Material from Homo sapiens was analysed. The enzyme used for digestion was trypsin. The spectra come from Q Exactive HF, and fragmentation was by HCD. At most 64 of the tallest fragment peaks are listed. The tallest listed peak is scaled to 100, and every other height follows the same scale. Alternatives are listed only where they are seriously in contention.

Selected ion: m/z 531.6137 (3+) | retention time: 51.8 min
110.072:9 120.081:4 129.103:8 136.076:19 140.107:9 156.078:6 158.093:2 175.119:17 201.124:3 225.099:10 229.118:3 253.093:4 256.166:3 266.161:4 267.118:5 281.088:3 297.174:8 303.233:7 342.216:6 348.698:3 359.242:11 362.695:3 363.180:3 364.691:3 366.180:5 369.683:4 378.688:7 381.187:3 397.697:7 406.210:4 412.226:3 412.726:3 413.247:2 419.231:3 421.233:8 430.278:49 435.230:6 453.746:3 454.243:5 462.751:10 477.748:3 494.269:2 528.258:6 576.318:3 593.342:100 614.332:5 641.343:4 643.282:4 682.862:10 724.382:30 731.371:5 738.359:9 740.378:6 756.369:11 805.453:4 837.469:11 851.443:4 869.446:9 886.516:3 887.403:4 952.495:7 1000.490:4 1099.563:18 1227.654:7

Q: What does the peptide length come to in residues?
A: Length: 12 residues.

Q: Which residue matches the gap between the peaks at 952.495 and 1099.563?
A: The gap is 147.068, which matches phenylalanine (F), residue mass 147.068.

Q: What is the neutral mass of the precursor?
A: From (m/z − 1.00728) × 3 we get 1591.819 Da.

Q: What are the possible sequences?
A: LDHKFDLMYAK[+56.0262]R (90%)

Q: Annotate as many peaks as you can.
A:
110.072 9 H immonium
120.081 4 F immonium
129.103 8 none
136.076 19 Y immonium
140.107 9 none
156.078 6 none
158.093 2 y1-17
175.119 17 y1
201.124 3 a2
225.099 10 internal DH-28
229.118 3 b2
253.093 4 internal DH
256.166 3 internal AK[+56.0262]
266.161 4 internal HK
267.118 5 none
281.088 3 none
297.174 8 y4^2
303.233 7 none
342.216 6 y2-17
348.698 3 none
359.242 11 y2
362.695 3 y5^2
363.180 3 none
364.691 3 none
366.180 5 b3
369.683 4 b6-18^2
378.688 7 b6^2
381.187 3 internal DHK
397.697 7 none
406.210 4 none
412.226 3 none
412.726 3 none
413.247 2 y3-17
419.231 3 internal YAK[+56.0262]
421.233 8 none
430.278 49 y3
435.230 6 b7^2
453.746 3 none
454.243 5 none
462.751 10 none
477.748 3 none
494.269 2 b4
528.258 6 internal DHKF
576.318 3 y4-17
593.342 100 y4
614.332 5 y9^2
641.343 4 b5
643.282 4 none
682.862 10 y10^2
724.382 30 y5
731.371 5 y11-18^2
738.359 9 b6-18
740.378 6 y11^2
756.369 11 b6
805.453 4 none
837.469 11 y6
851.443 4 b7-18
869.446 9 b7
886.516 3 none
887.403 4 none
952.495 7 y7
1000.490 4 b8
1099.563 18 y8
1227.654 7 y9

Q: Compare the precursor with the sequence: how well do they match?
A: The deviation from the calculated m/z of 531.6133 is +0.7 ppm.

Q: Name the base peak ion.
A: m/z 593.342 = y4; the last 4 residues (YAKR), charge 1+.